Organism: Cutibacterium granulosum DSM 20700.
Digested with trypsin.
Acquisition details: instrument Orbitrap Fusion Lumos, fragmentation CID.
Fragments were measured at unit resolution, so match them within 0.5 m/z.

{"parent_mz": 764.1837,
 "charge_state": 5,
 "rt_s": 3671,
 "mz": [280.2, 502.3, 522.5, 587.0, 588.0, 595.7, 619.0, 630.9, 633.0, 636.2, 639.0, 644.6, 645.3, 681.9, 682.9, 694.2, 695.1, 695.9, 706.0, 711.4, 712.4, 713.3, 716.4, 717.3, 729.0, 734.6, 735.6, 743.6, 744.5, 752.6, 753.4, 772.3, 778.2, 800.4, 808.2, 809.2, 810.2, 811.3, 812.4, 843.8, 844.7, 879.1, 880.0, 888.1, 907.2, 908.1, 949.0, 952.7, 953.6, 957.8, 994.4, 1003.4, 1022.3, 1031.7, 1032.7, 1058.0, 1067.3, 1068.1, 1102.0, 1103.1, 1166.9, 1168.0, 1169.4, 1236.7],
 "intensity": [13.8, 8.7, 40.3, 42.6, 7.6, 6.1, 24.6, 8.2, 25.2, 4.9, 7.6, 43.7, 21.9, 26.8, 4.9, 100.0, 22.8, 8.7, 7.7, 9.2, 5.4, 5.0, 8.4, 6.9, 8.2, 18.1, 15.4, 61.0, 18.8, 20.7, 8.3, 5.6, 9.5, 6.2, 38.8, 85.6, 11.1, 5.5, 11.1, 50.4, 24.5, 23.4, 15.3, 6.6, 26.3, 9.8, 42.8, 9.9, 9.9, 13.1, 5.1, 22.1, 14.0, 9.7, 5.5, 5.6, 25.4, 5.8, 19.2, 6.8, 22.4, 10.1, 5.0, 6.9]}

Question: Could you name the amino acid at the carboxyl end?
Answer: R, arginine.

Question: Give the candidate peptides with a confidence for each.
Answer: NGVHTLDHEWAENLPVTFAAEVVDEPGNHIPRPR
Confidence in the match: 99%
Next best: none in contention

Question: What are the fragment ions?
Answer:
ion	m/z
b9(2+)	502.3
y9(2+)	522.5
y10(2+)	587.0
b11(2+)	630.9
y11(2+)	644.6
y12(2+)	694.2
y13(2+)	743.6
b13(2+)	752.6
b21(3+)	778.2
y14(2+)	808.2
b14(2+)	809.2
y15(2+)	843.8
y16(2+)	879.1
b16(2+)	907.2
y17(2+)	952.7
b17(2+) or b26(3+)	957.8
b9	1003.4
b20(2+)	1102.0
b21(2+)	1166.9

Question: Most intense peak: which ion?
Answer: The signal at m/z 694.2 is annotated y12(2+): the last 12 residues (VDEPGNHIPRPR), charge 2+.

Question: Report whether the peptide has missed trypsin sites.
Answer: No site was missed.

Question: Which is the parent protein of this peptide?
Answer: 3-oxoacyl-ACP synthase (L860_07715, A0A9X5LSS4), residues 31 to 64.